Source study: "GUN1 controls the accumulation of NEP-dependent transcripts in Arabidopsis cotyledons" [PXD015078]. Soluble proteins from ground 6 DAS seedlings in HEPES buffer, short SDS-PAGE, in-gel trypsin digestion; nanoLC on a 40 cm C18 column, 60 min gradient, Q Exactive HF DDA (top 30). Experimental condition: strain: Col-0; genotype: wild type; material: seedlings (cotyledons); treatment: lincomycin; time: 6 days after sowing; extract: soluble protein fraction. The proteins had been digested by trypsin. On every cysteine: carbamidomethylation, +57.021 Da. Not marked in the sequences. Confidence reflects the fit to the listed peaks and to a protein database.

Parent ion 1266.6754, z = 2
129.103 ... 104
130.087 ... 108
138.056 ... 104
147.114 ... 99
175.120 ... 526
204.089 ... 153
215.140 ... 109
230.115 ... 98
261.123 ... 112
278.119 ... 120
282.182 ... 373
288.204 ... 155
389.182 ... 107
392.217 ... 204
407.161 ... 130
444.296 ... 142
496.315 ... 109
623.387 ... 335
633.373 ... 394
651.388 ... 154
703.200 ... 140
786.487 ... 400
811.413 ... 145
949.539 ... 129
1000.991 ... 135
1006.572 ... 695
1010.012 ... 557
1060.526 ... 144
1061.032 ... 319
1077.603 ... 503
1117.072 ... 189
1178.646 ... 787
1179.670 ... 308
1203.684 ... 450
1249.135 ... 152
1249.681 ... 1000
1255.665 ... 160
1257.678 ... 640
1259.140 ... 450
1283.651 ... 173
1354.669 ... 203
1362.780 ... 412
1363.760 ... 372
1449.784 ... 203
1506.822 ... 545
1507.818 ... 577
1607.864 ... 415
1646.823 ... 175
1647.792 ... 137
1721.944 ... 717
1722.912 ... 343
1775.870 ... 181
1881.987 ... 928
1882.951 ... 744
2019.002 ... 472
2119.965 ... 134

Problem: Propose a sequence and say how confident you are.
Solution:
1. LSVLTHCNTGSLATAGYGTALGVIR: 0.99

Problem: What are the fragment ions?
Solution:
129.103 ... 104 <unknown>
130.087 ... 108 <unknown>
138.056 ... 104 <unknown>
147.114 ... 99 <unknown>
175.120 ... 526 <y1>
204.089 ... 153 <unknown>
215.140 ... 109 <LT internal>
230.115 ... 98 <TAG internal>
261.123 ... 112 <unknown>
278.119 ... 120 <unknown>
282.182 ... 373 <b3-H2O>
288.204 ... 155 <y2>
389.182 ... 107 <unknown>
392.217 ... 204 <unknown>
407.161 ... 130 <unknown>
444.296 ... 142 <y4>
496.315 ... 109 <b5-H2O>
623.387 ... 335 <a6>
633.373 ... 394 <b6-H2O>
651.388 ... 154 <b6>
703.200 ... 140 <unknown>
786.487 ... 400 <y8>
811.413 ... 145 <b7>
949.539 ... 129 <y9>
1000.991 ... 135 <y20-H2O(2+)>
1006.572 ... 695 <y10>
1010.012 ... 557 <y20(2+)>
1060.526 ... 144 <y21(2+)>
1061.032 ... 319 <y21(2+) M+1>
1077.603 ... 503 <y11>
1117.072 ... 189 <y22(2+)>
1178.646 ... 787 <y12>
1179.670 ... 308 <unknown>
1203.684 ... 450 <unknown>
1249.135 ... 152 <unknown>
1249.681 ... 1000 <y13>
1255.665 ... 160 <unknown>
1257.678 ... 640 <prec-H2O(2+)>
1259.140 ... 450 <unknown>
1283.651 ... 173 <b12>
1354.669 ... 203 <b13>
1362.780 ... 412 <y14>
1363.760 ... 372 <unknown>
1449.784 ... 203 <y15>
1506.822 ... 545 <y16>
1507.818 ... 577 <y16 M+1>
1607.864 ... 415 <y17>
1646.823 ... 175 <unknown>
1647.792 ... 137 <unknown>
1721.944 ... 717 <y18>
1722.912 ... 343 <unknown>
1775.870 ... 181 <unknown>
1881.987 ... 928 <unknown>
1882.951 ... 744 <unknown>
2019.002 ... 472 <y20>
2119.965 ... 134 <unknown>

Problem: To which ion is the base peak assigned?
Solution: The peak at m/z 1249.681 is the ion y13, which here means the last 13 residues (ATAGYGTALGVIR), charge 1+.

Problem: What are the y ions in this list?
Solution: y1, y2, y4, y8, y9, y10, y11, y12, y13, y14, y15, y16, y17, y18, y20, y21 and y22.

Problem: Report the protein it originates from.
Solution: Methylthioribose-1-phosphate isomerase (At2g05830, Q9ZUG4), residues 167 to 191; it is shared, with other genes numbering 4.

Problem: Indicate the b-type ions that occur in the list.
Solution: b6, b7, b12 and b13.